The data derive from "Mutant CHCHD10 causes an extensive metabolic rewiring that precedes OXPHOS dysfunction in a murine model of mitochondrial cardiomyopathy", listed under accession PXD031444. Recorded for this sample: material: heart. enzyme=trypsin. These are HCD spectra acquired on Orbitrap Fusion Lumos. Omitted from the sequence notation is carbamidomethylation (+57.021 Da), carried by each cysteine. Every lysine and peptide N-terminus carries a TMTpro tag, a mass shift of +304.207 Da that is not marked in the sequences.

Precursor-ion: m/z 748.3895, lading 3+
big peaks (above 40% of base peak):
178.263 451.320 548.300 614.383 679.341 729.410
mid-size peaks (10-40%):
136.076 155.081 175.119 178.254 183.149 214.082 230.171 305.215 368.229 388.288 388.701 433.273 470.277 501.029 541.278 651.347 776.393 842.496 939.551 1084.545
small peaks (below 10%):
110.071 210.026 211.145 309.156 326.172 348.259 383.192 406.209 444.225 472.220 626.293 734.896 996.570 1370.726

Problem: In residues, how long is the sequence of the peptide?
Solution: 15 residues in total.

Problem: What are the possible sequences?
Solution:
- QDMPPPGGYGPIDYK, highly likely, 90%

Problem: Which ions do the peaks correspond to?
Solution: 548.30 b2, 679.34 b3, 451.32 y1, 729.41 y3, 614.38 y2, 183.15 internal PI-CO, 155.08 internal PG, 305.22 tag ion, 136.08 Y immonium, 776.39 b4, 939.55 y5, 1084.55 b8, 842.50 y4, 651.35 a3, 433.27 b1, 470.28 y5++, 383.19 internal GPID, 211.15 internal PI, 309.16 internal PPGG, 326.17 internal PID, 406.21 internal PPPGG, 472.22 internal PPGGY, 1370.73 y10, 996.57 y6

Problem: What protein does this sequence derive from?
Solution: NADH dehydrogenase [ubiquinone] 1 alpha subcomplex subunit 13 (Ndufa13, Q9ERS2), residues 8 to 22.

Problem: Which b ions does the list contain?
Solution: b1, b2, b3, b4 and b8.